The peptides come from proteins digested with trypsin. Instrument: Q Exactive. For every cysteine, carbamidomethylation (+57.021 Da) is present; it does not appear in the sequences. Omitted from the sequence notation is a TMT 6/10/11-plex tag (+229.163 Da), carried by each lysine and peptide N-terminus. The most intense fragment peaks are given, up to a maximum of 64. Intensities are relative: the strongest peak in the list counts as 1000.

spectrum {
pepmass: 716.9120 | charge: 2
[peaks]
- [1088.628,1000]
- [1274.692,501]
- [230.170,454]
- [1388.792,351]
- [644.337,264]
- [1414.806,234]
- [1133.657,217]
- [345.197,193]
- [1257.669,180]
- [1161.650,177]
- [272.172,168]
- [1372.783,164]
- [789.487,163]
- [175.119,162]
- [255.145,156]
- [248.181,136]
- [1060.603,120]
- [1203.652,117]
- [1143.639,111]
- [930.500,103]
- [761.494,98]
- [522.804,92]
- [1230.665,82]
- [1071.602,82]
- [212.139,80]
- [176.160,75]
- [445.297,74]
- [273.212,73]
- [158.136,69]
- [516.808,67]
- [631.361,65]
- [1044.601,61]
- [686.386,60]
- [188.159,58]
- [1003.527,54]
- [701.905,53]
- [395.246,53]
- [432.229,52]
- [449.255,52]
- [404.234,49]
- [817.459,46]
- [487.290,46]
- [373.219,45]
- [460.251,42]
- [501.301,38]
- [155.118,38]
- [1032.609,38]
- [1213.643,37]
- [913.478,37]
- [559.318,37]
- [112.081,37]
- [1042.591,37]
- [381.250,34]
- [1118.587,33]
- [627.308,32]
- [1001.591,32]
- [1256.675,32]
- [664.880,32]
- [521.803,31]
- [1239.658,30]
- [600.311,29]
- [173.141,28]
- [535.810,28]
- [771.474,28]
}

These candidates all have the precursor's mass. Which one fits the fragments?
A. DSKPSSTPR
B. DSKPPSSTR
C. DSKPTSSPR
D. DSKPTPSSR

Answer: A
b and y ion matches: 14 for A, 9 for B, 10 for C and 8 for D.

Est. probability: 0.99
Fragment matches: 175.119 -> y1 | 230.170 -> cleaved tag | 255.145 -> y2-NH3 | 272.172 -> y2 | 345.197 -> b1 | 373.219 -> y3 | 404.234 -> a2 | 432.229 -> b2 | 445.297 -> int(SK) | 460.251 -> y4 | 487.290 -> b5++ | 501.301 -> y7++ | 521.803 -> b6-H2O++ | 535.810 -> y8-H2O++ | 627.308 -> y6-NH3 | 644.337 -> y6 | 761.494 -> a3 | 771.474 -> b3-H2O | 789.487 -> b3 | 1001.591 -> y7 | 1032.609 -> a6 | 1042.591 -> b6-H2O | 1060.603 -> b6 | 1071.602 -> y8-NH3 | 1088.628 -> y8 | 1133.657 -> a7 | 1143.639 -> b7-H2O | 1161.650 -> b7